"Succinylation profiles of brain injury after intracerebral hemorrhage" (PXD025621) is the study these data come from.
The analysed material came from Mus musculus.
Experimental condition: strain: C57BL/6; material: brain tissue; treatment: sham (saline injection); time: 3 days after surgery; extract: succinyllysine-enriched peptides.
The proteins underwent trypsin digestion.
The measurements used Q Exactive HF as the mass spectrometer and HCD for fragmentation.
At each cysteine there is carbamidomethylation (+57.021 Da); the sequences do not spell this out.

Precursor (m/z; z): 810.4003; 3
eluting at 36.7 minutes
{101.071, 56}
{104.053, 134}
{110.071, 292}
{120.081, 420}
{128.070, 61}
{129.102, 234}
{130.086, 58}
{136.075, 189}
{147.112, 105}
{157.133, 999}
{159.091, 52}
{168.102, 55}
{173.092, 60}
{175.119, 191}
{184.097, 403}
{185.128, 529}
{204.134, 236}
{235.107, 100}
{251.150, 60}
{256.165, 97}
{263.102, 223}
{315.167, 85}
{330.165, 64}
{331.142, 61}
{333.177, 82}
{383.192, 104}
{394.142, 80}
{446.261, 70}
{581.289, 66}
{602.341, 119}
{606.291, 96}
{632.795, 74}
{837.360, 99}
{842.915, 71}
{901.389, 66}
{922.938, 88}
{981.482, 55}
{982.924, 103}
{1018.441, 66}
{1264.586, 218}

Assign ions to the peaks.
147.112 = y1 +K; 204.134 = y2 +G; 333.177 = y3 +E; 446.261 = y4 +L; 606.291 = y5 +C; 1264.586 = y11; 632.795 = y11^2+; 842.915 = y15^2+; 922.938 = y16^2+ +C; 185.128 = b2 +AI; 256.165 = b3 +A; 129.102 = y1-H2O; 130.086 = y1-NH3; 315.167 = y3-H2O; 157.133 = a2; 173.092 = AT internal; 235.107 = DF-CO internal; 251.150 = LH internal; 263.102 = DF internal; 330.165 = TK(succ) internal; 331.142 = CGI internal; 110.071 = imm H; 120.081 = imm F

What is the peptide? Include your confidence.
AIATK(succ)CGILHPGEDFLCLEGK
Conf.: 0.99

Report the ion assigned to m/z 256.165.
m/z 256.165 is b3: the first 3 residues (AIA), charge 1+.